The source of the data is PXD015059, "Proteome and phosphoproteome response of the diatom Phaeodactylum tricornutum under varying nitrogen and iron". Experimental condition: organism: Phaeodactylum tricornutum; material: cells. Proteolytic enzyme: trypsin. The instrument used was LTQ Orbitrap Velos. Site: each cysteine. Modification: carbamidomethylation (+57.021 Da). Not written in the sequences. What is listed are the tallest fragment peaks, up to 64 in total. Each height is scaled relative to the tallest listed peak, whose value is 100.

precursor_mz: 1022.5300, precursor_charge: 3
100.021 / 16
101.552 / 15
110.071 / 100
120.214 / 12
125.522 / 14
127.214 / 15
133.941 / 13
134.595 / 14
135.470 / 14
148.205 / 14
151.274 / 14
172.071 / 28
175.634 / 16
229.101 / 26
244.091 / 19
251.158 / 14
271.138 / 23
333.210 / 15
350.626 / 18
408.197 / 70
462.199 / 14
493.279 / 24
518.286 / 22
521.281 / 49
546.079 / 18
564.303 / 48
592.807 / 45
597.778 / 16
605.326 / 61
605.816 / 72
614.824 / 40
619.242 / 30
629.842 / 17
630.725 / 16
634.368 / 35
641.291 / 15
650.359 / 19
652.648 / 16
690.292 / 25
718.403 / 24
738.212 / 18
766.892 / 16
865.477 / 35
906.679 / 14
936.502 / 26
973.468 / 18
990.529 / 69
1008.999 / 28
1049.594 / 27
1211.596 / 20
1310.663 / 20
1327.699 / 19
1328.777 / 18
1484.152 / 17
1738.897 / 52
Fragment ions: y5 (518.29); y6 +S (605.33); y7 +I (718.40); y8 +F (865.48); y9 +A (936.50); y10 +L (1049.59); y16 (1738.90); b2 +NG (172.07); b3 +V (271.14); b4 +H (408.20); b5 +I (521.28); b6 +I (634.37); b9 +NLE (990.53); b10++ +H (564.30); b11++ +T (614.82); b12 +V (1327.70); b17++ (973.47); b18++ +A (1009.00); b11-NH3 (1211.60); b11-H2O++ (605.82); b12-NH3 (1310.66); internal-PM (229.10); internal-NE (244.09); internal-FNEA (462.20); internal-PMFNEA (690.29); Imm-H (110.07)
Sequence: NGVHIINLEHTVPMFNEALAFISNVASK (almost certain)
Molecular formula: C138H217N37O40S
Theoretical neutral mass: 3064.5804 Da
Precursor error: -4.0 ppm
Explained intensity: 66%
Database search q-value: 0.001